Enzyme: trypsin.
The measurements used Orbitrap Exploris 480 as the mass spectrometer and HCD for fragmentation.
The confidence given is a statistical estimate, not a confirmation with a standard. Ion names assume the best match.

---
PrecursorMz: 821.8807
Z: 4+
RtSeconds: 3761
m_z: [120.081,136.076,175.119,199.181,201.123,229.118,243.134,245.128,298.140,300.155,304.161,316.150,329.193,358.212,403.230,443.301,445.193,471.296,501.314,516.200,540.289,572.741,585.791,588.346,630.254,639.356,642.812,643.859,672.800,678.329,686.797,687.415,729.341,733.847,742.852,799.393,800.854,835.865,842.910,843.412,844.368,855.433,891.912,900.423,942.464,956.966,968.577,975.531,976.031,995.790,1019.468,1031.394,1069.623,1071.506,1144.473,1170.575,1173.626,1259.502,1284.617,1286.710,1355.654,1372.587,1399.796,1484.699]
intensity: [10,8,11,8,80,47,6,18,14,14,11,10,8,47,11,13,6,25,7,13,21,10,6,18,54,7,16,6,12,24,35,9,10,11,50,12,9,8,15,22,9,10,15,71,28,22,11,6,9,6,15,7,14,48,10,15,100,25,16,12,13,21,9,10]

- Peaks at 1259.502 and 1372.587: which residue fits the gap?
  The gap is 113.085, which matches leucine or isoleucine (L/I), residue mass 113.084.

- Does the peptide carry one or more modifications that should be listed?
  Yes, the peptide carries oxidation on M4 and oxidation on M5.

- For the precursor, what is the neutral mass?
  3283.494 Da, where the mass equals 4 times (m/z − 1.00728).

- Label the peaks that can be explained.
  y1 +R (175.12), y2 +E (304.16), y3 +V (403.23), y4 +H (540.29), y5 +V (639.36), y7 +SE (855.43), y8 +S (942.46), y9 +E (1071.51), y10 +V (1170.58), y10^2 (585.79), y11 +N (1284.62), y11^2 (642.81), y12 +A (1355.65), y12^2 (678.33), y13 +E (1484.70), y13^2 (742.85), y14^2 +I (799.39), y15^2 +S (842.91), y16^2 +D (900.42), y17^2 +I (956.97), y26^3 (995.79), y27^3 +A (1019.47), b2 +DL (229.12), b3 +A (300.16), b7 (844.37), b10 +DQG (1144.47), b10^2 (572.74), b11 +D (1259.50), b11^2 (630.25), b12 +L (1372.59), b12^2 (686.80), b14^2 +ID (800.85), y13-H2O^2 (733.85), b16-H2O^2 (891.91), a2 (201.12), int. IE (243.13), int. IDS-H2O (298.14), int. IDS (316.15), int. DSIE (445.19), y15^2+i (843.41)

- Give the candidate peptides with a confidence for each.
  DLAM(ox)M(ox)IHDQGDLIDSIEANVESSEVHVER - 99%

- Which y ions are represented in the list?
  y1, y2, y3, y4, y5, y7, y8, y9, y10, y11, y12, y13, y14, y15, y16, y17, y26 and y27.

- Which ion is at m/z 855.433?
  m/z: 855.433 | Ion: y7 | Description: the last 7 residues (SEVHVER), charge 1+

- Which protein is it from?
  Syntaxin-12 (STX12, Q86Y82), residues 204 to 232.